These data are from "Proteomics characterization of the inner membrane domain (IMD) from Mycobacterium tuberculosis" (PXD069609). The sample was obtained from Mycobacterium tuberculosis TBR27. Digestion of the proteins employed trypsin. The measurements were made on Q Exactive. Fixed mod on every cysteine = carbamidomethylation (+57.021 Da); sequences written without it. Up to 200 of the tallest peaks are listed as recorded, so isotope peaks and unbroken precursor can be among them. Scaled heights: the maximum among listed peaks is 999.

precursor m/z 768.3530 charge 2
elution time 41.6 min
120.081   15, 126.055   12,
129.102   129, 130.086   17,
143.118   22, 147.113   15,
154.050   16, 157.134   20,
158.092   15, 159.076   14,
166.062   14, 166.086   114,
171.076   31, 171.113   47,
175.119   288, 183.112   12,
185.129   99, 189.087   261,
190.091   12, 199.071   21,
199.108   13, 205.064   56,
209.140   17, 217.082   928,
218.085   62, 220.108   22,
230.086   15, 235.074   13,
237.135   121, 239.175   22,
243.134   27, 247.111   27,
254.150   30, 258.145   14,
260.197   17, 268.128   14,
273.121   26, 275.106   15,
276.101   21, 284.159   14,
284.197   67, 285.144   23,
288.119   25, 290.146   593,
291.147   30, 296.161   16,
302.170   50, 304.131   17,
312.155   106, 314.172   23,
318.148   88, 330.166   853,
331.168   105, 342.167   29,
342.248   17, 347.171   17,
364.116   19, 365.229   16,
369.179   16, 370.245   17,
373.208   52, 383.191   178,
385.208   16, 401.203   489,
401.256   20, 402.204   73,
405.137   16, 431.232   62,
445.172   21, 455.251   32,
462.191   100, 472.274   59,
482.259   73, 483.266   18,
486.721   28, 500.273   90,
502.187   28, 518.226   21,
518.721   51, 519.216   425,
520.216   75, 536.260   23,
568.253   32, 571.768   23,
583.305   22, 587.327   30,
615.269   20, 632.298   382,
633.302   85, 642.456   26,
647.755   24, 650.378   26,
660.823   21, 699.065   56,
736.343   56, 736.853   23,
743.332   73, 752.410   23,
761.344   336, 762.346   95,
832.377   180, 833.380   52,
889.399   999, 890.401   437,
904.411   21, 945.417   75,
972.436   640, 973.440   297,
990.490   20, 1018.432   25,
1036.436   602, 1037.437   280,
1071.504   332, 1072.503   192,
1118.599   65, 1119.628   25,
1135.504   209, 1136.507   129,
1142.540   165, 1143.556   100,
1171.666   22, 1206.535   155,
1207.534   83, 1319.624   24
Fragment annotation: y1 +R 175.119; y2 +D 290.146; y4 +GD 462.191; y5 +G 519.216; y6 +L 632.298; y7 +E 761.344; y8 +A 832.377; y9 +G 889.399; y10 +M[Oxidation] 1036.436; y10²⁺ 518.721; y11 +V 1135.504; y11²⁺ 568.253; y12 +A 1206.535; y13 +L 1319.624; b2 +SE 217.082; b3 +L 330.166; b4 +A 401.203; b5 +V 500.273; b9 904.411; y1-NH3 158.092; y2-NH3 273.121; y5-NH3 502.187; y6-NH3 615.269; y7-H2O 743.332; y10-CH4SO 972.436; y10-H2O 1018.432; y10-CH4SO²⁺ 486.721; y11-CH4SO 1071.504; y11-CH4SO²⁺ 536.260; y12-CH4SO 1142.540; b2-H2O 199.071; b3-H2O 312.155; b4-H2O 383.191; b5-H2O 482.259; b6-CH4SO 583.305; a2 189.087; a3 302.170; a4 373.208; a5 472.274; precursor-CH4SO²⁺ 736.343; internal-AV-CO 143.118; internal-LA-CO 157.134; internal-AV 171.113; internal-LA 185.129; internal-M[Oxidation]G 205.064; internal-EL 243.134; internal-VM[Oxidation] 247.111; internal-M[Oxidation]GA 276.101; internal-LAV 284.197; internal-ELA-H2O 296.161; internal-VM[Oxidation]G 304.131; internal-ELA 314.172; internal-AVM[Oxidation] 318.148; internal-M[Oxidation]GAE 405.137; internal-LAVM[Oxidation] 431.232; a2 13C 190.091; b2 13C 218.085; y2 13C 291.147; b3 13C 331.168; b4 13C 402.204; b5-H2O 13C 483.266; y5 13C 520.216; y6 13C 633.302; precursor-CH4SO²⁺ 13C 736.853; y7 13C 762.346; y8 13C 833.380; y9 13C 890.401; y10-CH4SO 13C 973.440; y10 13C 1037.437; y11-CH4SO 13C 1072.503; y11 13C 1136.507; y12-CH4SO 13C 1143.556; y12 13C 1207.534
Best match: SELAVM[Oxidation]GAELGGDDR - very strong
Modifications: oxidation on M6; Formula: C61H102N18O26S; Theoretical neutral mass: 1534.6933 Da; Share of listed intensity explained: 89%; Precursor neutral mass: 1534.691 Da; Order taken from the database: S1-E2, G12-D13